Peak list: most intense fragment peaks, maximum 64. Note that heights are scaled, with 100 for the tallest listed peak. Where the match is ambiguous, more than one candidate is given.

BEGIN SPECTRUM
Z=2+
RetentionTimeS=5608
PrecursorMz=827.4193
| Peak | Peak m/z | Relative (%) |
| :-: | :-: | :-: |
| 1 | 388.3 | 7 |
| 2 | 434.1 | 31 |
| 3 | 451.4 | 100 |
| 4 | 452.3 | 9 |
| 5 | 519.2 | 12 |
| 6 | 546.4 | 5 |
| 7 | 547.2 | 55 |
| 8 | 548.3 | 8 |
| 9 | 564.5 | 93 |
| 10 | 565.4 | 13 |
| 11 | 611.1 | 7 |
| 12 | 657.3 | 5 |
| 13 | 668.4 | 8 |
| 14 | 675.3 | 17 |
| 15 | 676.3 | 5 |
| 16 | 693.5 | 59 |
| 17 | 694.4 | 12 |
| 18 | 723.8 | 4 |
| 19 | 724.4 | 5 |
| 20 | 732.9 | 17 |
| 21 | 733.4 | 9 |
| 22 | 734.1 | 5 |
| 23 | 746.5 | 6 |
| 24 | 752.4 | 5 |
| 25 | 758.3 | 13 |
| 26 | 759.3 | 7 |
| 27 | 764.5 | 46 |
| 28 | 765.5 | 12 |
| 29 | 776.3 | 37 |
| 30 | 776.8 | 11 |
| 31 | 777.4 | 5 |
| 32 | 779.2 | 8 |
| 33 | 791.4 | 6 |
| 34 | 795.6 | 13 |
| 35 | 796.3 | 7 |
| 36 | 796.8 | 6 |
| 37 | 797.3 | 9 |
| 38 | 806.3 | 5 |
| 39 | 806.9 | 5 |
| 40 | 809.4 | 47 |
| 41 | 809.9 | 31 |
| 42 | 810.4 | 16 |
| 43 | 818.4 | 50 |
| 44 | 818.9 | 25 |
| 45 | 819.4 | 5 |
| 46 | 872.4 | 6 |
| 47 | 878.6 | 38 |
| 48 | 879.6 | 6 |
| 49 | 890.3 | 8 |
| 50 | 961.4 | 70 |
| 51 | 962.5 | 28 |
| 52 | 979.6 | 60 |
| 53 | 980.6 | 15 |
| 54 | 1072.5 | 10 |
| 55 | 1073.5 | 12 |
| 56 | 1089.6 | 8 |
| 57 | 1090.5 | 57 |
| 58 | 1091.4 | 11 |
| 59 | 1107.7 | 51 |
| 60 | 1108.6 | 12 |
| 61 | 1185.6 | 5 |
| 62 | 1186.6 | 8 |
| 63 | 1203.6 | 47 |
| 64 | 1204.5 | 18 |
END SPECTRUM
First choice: (+42.01)-M(+15.99)EDIQTNAELK(+304.21) - 99%
Molecular formula: C63[13C]7H117N15[15N]2O26S
Error: -0.7 ppm
Bonds covered: 10 of 10
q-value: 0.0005
From protein: Zinc finger protein Aiolos (IKZF3, Q9UKT9)
Protein positions: 1-11
Measured neutral mass: 1652.824 Da
Marked peaks: 434.1 b3 | 451.4 y1 | 452.3 y1 M+1 | 519.2 a4 | 546.4 y2-H2O | 547.2 b4 | 548.3 b4 M+1 | 564.5 y2 | 565.4 y2 M+1 | 611.1 y8^2 | 657.3 b5-H2O | 668.4 y9^2 | 675.3 b5 | 676.3 b5 M+1 | 693.5 y3 | 694.4 y3 M+1 | 732.9 y10^2 | 746.5 y4-H2O | 758.3 b6-H2O | 764.5 y4 | 765.5 y4 M+1 | 776.3 b6 | 818.4 prec-H2O^2 | 872.4 b7-H2O | 878.6 y5 | 879.6 y5 M+1 | 890.3 b7 | 961.4 b8 | 962.5 b8 M+1 | 979.6 y6 | 980.6 y6 M+1 | 1072.5 b9-H2O | 1073.5 b9-NH3 | 1089.6 y7-H2O | 1090.5 b9 | 1091.4 b9 M+1 | 1107.7 y7 | 1108.6 y7 M+1 | 1185.6 b10-H2O | 1186.6 b10-NH3 | 1203.6 b10 | 1204.5 b10 M+1

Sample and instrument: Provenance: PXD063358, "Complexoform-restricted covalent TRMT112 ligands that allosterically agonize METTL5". The sample originates from Homo sapiens. The sample: strain: Ramos; material: cells; extract: streptavidin enrichment of probe-labelled proteins (protein-directed ABPP); method: TMT multiplex, MS3, Orbitrap; multiplexed conditions: DMSO or competitors FWG-1A, FWG-1B, FWG-2A, FWG-2B (50 µM, 3 h) followed by alkyne probes FWG-3A, FWG-3B, FWG-4A, FWG-4B (10 µM, 1 h); fraction: 02. Cleavage enzyme: trypsin. Fragment ions were generated by CID. Expect fragment mass errors of up to 0.5 m/z.